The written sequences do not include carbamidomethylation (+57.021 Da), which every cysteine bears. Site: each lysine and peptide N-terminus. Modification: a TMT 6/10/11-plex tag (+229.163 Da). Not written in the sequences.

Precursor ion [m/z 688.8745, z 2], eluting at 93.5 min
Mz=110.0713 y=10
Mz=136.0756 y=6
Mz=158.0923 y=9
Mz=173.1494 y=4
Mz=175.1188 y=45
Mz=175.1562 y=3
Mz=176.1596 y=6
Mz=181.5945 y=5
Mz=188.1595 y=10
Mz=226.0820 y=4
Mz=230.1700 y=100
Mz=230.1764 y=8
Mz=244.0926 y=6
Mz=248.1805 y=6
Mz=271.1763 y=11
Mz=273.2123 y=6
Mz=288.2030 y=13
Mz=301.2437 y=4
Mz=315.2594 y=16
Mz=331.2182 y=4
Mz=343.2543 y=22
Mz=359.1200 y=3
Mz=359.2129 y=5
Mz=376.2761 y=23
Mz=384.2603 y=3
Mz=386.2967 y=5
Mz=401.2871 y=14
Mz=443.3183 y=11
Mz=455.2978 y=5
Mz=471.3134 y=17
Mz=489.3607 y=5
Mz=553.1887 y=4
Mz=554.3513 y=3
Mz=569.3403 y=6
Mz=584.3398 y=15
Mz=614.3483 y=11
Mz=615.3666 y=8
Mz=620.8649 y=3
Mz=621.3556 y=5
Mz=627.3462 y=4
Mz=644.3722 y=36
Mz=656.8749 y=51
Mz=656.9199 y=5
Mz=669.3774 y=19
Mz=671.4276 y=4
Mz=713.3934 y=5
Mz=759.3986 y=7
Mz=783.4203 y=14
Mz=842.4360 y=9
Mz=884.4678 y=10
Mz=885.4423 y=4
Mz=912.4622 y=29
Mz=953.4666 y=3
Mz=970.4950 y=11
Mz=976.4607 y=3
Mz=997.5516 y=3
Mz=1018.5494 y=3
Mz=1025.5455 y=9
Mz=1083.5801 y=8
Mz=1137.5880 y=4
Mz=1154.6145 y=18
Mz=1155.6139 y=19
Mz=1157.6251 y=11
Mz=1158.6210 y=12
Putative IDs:
1) LQM[+15.9949]DNELLR - 99%
Chemical formula: C55[13C]4H102N15[15N]O19S | Theoretical neutral mass: 1375.7332 Da | Precursor mass error: +0.9 ppm | Explained intensity: 62% | Backbone bonds with an ion: 7 of 8 | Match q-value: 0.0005 | Precursor neutral mass: 1375.734 Da | Residues the ladder does not order: N5-E6
Peak labels: y1 = 175.1188, y2 = 288.2030, y3 = 401.2871, y5 = 644.3722, y6 = 759.3986, b1 = 343.2543, b2 = 471.3134, b6 = 976.4607, y1-17 = 158.0923, y2-17 = 271.1763, y3-17 = 384.2603, y5-17 = 627.3462, y7-64 = 842.4360, y8-64 = 970.4950, b3-64 = 554.3513, b4-64 = 669.3774, b5-64 = 783.4203, b6-64 = 912.4622, b7-64 = 1025.5455, a1 = 315.2594, a2 = 443.3183, p-64(2+) = 656.8749, int(DNE) = 359.1200, intact tag = 230.1700

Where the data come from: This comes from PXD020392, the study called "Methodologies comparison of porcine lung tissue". The sample analysed here came from Sus scrofa domesticus. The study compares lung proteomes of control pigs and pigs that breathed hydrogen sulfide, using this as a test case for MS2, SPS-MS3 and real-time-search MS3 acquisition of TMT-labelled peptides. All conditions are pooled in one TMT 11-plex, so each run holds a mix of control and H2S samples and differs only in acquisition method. Sample conditions: material: lung tissue; tmt mix: control and hydrogen sulfide inhalation lung samples; fraction: fraction 4. Protease used: trypsin. Fragment spectra were generated by HCD and measured on Orbitrap Fusion Lumos.